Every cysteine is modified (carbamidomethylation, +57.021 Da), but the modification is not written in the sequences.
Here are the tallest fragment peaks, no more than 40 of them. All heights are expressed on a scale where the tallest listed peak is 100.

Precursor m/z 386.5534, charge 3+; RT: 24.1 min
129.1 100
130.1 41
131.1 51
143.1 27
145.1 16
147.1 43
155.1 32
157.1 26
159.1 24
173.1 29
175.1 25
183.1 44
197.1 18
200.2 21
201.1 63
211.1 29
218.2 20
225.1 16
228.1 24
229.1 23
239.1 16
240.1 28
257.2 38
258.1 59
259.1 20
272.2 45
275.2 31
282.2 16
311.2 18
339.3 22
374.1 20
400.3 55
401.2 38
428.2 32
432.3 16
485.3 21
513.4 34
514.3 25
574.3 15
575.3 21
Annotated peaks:
y1-18	129.1
b4	400.3
y1	147.1
b5(2+) or y2-18	257.2
b5	513.4
y2	275.2
b2	200.2
y3	374.1
b3-18	311.2
y5	574.3
Shortlist:
1) KAEALAAEVQK - very high, 98%
Formula: C50H88N14O17
Monoisotopic mass: 1156.6452 Da
Explained intensity: 30%
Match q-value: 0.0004
Protein's organism: Prymnesium parvum
Observed mass: 1156.638 Da

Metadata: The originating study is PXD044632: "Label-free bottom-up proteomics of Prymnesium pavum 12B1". Sample: Prymnesium parvum. Sample details: strain: 12B1; material: lyophilized cell pellet; extract: tryptic peptides (urea/SDS lysate). The sample was digested using trypsin. Setup: Orbitrap Fusion, HCD. Fragment m/z values are accurate only to about 0.5.